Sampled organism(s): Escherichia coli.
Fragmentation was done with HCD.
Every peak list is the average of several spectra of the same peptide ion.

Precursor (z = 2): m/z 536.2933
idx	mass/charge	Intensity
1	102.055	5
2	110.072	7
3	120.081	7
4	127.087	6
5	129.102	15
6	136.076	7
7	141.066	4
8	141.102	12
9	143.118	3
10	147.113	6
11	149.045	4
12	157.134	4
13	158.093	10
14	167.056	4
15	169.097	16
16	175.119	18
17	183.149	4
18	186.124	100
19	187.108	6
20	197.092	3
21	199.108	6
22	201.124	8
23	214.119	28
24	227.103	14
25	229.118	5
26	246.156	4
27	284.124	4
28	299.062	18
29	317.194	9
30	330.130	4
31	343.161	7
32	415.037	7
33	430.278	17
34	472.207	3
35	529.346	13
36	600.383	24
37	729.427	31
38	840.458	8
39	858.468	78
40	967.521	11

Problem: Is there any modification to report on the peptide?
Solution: No, none to report.

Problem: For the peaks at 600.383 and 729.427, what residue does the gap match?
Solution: Observed difference: 129.044. Matching residue: glutamate (E). Residue mass: 129.043.

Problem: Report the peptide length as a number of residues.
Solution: It contains 10 residues.

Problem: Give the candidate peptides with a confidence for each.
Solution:
#1 NVEEAVLAAR (prob. 0.99)

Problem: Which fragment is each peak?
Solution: [(175.12, "y1"), (246.16, "y2"), (317.19, "y3"), (430.28, "y4"), (529.35, "y5"), (600.38, "y6"), (729.43, "y7"), (858.47, "y8"), (214.12, "b2"), (343.16, "b3"), (472.21, "b4"), (158.09, "y1-NH3"), (840.46, "y8-H2O"), (197.09, "b2-NH3"), (186.12, "a2"), (201.12, "int(VE-CO)"), (229.12, "int(VE)"), (330.13, "int(EEA)"), (102.06, "immonium E")]